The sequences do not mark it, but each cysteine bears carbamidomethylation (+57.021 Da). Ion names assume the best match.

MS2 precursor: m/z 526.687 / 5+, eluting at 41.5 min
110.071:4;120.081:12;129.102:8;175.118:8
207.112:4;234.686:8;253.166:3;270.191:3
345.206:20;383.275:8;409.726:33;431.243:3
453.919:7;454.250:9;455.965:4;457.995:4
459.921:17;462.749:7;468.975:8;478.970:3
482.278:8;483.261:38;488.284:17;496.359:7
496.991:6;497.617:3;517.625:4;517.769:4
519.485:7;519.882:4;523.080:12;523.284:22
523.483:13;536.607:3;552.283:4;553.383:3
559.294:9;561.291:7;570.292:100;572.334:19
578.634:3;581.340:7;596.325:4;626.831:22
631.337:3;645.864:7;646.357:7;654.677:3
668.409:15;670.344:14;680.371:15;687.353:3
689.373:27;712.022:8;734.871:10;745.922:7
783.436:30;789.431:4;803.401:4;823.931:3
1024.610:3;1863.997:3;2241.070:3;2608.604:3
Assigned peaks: 175.118: y1 +R, 345.206: y6++, 409.726: y7++ +E, 483.261: y8++ +F, 570.292: y10++ +SS, 626.831: y11++ +L, 670.344: y12++ +S, 734.871: y13++ +E, 803.401: y14++ +H, 578.634: y15+++ +K, 654.677: y17+++ +DL, 712.022: y19+++ +GD, 270.191: b2 +IR, 383.275: b3 +L, 496.359: b4 +L, 553.383: b5 +G, 668.409: b6 +D, 783.436: b7 +D, 1024.610: b9 +LK, 581.340: b10++ +H, 645.864: b11++ +E, 689.373: b12++ +S, 459.921: b12+++, 745.922: b13++ +L, 497.617: b13+++, 789.431: b14++ +S, 559.294: y5-NH3, 517.769: y9-H2O++, 561.291: y10-H2O++, 253.166: b2-NH3, 572.334: b10-H2O++, 680.371: b12-H2O++, 523.080: precursor-H2O^5, 523.284: precursor-NH3^5, 110.071: imm H, 120.081: imm F, 523.483: precursor-NH3^5 isotope
Leading candidate: IRLLGDDLKHESLSSFELSASRR
Match probability: 99%
Elemental formula: C113H189N35O37
Intensity explained: 78%
Backbone bonds with an ion: 17 of 22
Protein: MORC family CW-type zinc finger protein 1 (MORC1, Q86VD1)
Order not shown by the fragments: I1-R2, L18-R22

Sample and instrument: The biological material was derived from Homo sapiens. Proteolysis was carried out with trypsin. Precursors were fragmented using HCD.